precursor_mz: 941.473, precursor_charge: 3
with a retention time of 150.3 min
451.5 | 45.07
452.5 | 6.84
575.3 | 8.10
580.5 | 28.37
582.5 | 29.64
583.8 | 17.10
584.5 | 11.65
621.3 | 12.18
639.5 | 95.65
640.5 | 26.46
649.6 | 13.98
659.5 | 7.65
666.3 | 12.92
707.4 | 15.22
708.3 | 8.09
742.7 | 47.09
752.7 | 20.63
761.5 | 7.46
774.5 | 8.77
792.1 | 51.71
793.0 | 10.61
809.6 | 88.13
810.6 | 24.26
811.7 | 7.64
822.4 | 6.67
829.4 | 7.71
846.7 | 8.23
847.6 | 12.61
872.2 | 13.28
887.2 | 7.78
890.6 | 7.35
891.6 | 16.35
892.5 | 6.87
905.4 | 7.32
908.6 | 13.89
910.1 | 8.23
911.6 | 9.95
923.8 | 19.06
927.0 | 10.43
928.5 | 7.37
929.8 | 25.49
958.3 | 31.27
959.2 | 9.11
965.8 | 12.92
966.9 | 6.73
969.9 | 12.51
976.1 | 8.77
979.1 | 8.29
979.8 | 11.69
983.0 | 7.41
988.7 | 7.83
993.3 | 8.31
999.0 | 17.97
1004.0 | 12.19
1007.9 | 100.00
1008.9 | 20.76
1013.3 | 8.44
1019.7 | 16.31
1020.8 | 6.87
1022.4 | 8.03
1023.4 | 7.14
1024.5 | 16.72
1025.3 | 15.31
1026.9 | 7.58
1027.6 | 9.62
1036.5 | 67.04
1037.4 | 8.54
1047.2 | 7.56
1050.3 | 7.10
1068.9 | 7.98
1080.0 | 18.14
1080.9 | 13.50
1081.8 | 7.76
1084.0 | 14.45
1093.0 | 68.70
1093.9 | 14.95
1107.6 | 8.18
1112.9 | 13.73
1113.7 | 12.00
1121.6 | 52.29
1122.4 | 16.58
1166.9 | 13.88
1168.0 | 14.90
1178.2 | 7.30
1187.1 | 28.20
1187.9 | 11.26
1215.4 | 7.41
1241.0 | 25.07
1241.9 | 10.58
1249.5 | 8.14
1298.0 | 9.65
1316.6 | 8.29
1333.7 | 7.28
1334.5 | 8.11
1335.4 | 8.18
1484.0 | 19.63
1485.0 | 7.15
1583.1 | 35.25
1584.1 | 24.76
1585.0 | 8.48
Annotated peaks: 451.5 -> y1; 452.5 -> y1 13C; 582.5 -> y2; 639.5 -> y3; 640.5 -> y3 13C; 742.7 -> b11^2; 752.7 -> y4; 761.5 -> b5; 792.1 -> b12^2; 809.6 -> y5; 810.6 -> y5 13C; 829.4 -> y13^2; 872.2 -> b13^2; 890.6 -> b6; 908.6 -> y6; 929.8 -> b14^2; 958.3 -> b15^2; 965.8 -> y7; 966.9 -> y7 13C; 1007.9 -> b16^2; 1019.7 -> b7; 1020.8 -> b7 13C; 1093.0 -> b18^2; 1166.9 -> b8; 1215.4 -> y20-18^2; 1241.0 -> y9; 1241.9 -> y9 13C; 1298.0 -> b9; 1484.0 -> b11; 1485.0 -> b11 13C; 1583.1 -> b12; 1584.1 -> b12 13C
Proposed peptide: [+304.2071]-AASVQEEFMDAVC[+57.0215]DGVGLGMK[+304.2071]
Assignment confidence: confident
PTMs: a TMTpro tag on the N-terminus, carbamidomethylation on C13 and a TMTpro tag on K21
Formula: C108[13C]14H198N26[15N]4O39S3
Calculated mass: 2821.3946 Da
Explained intensity: 51%
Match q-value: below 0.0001
Stretches of unproven order: A1-Q5, D10-A11

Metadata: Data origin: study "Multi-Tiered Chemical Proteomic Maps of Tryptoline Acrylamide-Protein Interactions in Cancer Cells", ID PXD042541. The analysed material came from Homo sapiens. Sample conditions: strain: Ramos; material: cells. Digestion: trypsin. Fragmentation | CID. Expect fragment mass errors of up to 0.5 m/z.